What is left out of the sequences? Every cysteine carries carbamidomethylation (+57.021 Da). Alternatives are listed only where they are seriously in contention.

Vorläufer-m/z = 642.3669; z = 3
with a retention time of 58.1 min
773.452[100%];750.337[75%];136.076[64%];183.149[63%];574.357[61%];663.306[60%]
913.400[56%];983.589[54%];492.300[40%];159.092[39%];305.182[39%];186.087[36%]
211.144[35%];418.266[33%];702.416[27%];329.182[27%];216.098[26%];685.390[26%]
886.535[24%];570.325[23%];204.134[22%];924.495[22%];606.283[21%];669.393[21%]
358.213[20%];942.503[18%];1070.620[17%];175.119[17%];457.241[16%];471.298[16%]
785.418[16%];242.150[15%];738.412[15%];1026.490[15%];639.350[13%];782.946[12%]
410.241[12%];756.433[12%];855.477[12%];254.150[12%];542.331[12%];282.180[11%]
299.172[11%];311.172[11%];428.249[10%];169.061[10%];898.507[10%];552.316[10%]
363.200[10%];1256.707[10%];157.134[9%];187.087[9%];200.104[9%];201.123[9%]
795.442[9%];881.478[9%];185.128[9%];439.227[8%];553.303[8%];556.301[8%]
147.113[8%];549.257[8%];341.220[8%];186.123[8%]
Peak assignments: 147.113: y1, 204.134: y2, 305.182: y3, 418.266: y4, 574.357: y6, 702.416: y7, 773.452: y8, 886.535: y9, 983.589: y10, 492.300: y10^2, 1070.620: y11, 1256.707: y12, 242.150: b3, 329.182: b4, 457.241: b5, 570.325: b6, 669.393: b7, 855.477: b8, 942.503: b9, 186.123: y2-H2O, 201.123: y4-NH3^2, 685.390: y7-NH3, 756.433: y8-NH3, 311.172: b4-H2O, 439.227: b5-H2O, 552.316: b6-H2O, 553.303: b6-NH3, 924.495: b9-H2O, 542.331: a6, 157.134: int(IA-CO), 183.149: int(PI-CO), 185.128: int(IA), 200.104: int(AQ), 211.144: int(PI), 216.098: int(SQ), 282.180: int(PIA), 341.220: int(QIV), 410.241: int(PIAQ), 428.249: int(SQIV), 159.092: W immonium
Candidate sequences:
1) AGISQIVWSPIAQGVLTGK: 99%
Formula: C88H145N23O25
Calculated monoisotopic mass: 1924.0782 Da
Share of listed intensity explained: 63%
Backbone bonds with an ion: 15 of 18
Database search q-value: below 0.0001
Taxon: Frankia alni
Precursor neutral mass: 1924.079 Da
Order taken from the database: A1-I3, G14-V15
Likely co-fragmented peptide: ANLEPIFLLYSGGGETSR (3+), giving 175.119: y1, 186.087: b2, 299.172: b3, 363.200: y3, 606.283: y6, 663.306: y7, 750.337: y8, 785.418: b7, 898.507: b8, 913.400: y9, 1026.490: y10

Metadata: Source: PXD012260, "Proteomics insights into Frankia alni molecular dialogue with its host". Taxon: Frankia alni ACN14a. Sample conditions: strain: ACN14a. The sample was digested using trypsin. The data come from Q Exactive.